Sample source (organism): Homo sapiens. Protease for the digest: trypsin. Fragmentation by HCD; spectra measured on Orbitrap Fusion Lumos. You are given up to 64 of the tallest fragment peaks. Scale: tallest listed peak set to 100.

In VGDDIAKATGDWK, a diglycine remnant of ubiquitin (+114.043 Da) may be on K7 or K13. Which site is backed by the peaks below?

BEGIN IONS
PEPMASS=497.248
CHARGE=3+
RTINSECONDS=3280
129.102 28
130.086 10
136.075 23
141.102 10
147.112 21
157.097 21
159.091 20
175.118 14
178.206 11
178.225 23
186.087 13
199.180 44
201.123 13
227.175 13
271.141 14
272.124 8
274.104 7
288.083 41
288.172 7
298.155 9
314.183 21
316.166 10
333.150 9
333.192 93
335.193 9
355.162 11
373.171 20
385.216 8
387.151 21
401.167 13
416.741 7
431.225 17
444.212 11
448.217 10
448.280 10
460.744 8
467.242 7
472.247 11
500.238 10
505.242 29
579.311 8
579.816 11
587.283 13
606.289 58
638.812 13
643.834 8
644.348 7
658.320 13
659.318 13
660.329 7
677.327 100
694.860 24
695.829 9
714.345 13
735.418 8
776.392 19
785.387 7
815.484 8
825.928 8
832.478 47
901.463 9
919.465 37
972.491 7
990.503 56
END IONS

Compatible with y2 at 333.192, y4 at 505.242 and y6 at 677.327: K7. Not compatible: K13. VGDDIAK(+114.04)ATGDWK, modified at K7.

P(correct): 99%
Ion assignments: 147.11 = y1 +K | 333.19 = y2 +W | 448.22 = y3 +D | 505.24 = y4 +G | 606.29 = y5 +T | 677.33 = y6 +A | 919.47 = y7 +K(+114.04) | 990.50 = y8 +A | 695.83 = y12^2 | 157.10 = b2 +VG | 272.12 = b3 +D | 387.15 = b4 +D | 500.24 = b5 +I | 130.09 = y1-NH3 | 316.17 = y2-NH3 | 659.32 = y6-H2O | 901.46 = y7-H2O | 972.49 = y8-H2O | 658.32 = y11-H2O^2 | 129.10 = a2 | 274.10 = int TGD | 288.08 = int GDD | 314.18 = int AK(+114.04) | 385.22 = int AK(+114.04)A | 401.17 = int GDDI | 159.09 = immonium W